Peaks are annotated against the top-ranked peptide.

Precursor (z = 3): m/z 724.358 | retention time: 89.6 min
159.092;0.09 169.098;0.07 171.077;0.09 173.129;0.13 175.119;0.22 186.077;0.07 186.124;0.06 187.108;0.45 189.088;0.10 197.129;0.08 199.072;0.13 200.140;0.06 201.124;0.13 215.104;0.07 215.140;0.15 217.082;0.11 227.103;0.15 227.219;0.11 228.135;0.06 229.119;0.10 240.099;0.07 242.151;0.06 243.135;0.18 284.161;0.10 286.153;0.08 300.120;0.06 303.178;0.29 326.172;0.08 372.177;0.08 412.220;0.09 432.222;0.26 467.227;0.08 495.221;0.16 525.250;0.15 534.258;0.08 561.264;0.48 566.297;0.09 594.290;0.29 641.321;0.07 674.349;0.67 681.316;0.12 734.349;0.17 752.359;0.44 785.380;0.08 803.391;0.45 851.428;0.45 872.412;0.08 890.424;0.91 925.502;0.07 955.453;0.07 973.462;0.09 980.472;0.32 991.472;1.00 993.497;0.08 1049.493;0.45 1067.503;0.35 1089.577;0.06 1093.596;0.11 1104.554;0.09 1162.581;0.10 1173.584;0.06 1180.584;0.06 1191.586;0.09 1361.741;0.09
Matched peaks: y1 +R (175.12); y2 +Q (303.18); y3 +E (432.22); y4 +E (561.26); y5 +L (674.35); y6 +E (803.39); y7 +S (890.42); y8 +T (991.47); y9 +L (1104.55); y10 +S (1191.59); b2 +LD (229.12); b4 +EH (495.22); b5 +V (594.29); b6 +S (681.32); b7 +A (752.36); b8 +V (851.43); b9 +E (980.47); b10 +S (1067.50); b10++ (534.26); b11 +L (1180.58); b12++ +T (641.32); y2-NH3 (286.15); y6-H2O (785.38); y7-H2O (872.41); y8-H2O (973.46); y10-H2O (1173.58); b7-H2O (734.35); b10-H2O (1049.49); b10-H2O++ (525.25); b11-H2O (1162.58); a2 (201.12); a4 (467.23); a5 (566.30); internal-VS-H2O (169.10); internal-TS-H2O (171.08); internal-VS (187.11); internal-TS (189.09); internal-LT-H2O (197.13); internal-ES-H2O (199.07); internal-LT (215.14); internal-ES (217.08); internal-EL (243.14); internal-ELE (372.18)
Best hit: LDEHVSAVESLTSELEEQR [99%]
PTMs: none | Calculated mass: 2170.0390 Da | Share of listed intensity explained: 85% | Cleavages seen: 16 of 18 | Protein: Uncharacterized protein LOC327541 (fi16e01, F1Q9S3) | Organism: Danio rerio | Stretches of unproven order: L1-D2, E3-H4

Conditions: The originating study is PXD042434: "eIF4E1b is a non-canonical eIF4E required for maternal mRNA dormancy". Source organism: Danio rerio. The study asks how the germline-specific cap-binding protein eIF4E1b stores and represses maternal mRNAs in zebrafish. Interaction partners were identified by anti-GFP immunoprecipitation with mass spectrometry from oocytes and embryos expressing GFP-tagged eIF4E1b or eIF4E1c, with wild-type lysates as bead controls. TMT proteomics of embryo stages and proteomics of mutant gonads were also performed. The protein sample was treated with trypsin for digestion. Dissociation method: HCD.